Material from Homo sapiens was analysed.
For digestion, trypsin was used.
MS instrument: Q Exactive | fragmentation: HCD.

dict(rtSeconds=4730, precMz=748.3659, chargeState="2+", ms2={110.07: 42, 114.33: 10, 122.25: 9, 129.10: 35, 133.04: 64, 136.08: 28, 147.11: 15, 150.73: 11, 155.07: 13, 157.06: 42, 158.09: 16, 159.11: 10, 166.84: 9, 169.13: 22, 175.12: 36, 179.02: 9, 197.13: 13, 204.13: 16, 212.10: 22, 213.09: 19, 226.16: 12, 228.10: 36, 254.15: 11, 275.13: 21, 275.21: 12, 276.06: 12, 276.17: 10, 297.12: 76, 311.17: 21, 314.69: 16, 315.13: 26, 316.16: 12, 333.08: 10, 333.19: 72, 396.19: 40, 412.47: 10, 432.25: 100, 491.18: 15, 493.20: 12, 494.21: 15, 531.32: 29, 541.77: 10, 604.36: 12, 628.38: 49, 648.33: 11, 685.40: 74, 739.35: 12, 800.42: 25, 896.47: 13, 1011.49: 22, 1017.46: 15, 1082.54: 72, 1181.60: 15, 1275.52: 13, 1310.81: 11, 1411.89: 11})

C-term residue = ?
The residue is lysine (K).

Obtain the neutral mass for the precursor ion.
Using (m/z − 1.00728) × 2, the mass is 1494.717 Da.

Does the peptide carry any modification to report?
Yes. On the peptide: formylation on the N-terminus.

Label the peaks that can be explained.
147.11 = y1 +K, 275.21 = y2 +K, 604.36 = y5 +ETV, 896.47 = y7 +YE, 1011.49 = y8 +D, 1082.54 = y9 +A, 541.77 = y9(2+), 1181.60 = y10 +V, 157.06 = b1 +(+27.99)-Q, 228.10 = b2 +A, 315.13 = b3 +S, 129.10 = y1-H2O, 297.12 = b3-H2O, 396.19 = b4-H2O, 739.35 = precursor-H2O(2+), 136.08 = imm Y

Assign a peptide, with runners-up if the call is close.
(+27.99)-QASVADYEETVKK
Confidence: fairly high

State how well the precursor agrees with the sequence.
Theory gives m/z 748.3674; the error is then -2.0 ppm.

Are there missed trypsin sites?
1 missed, following K12.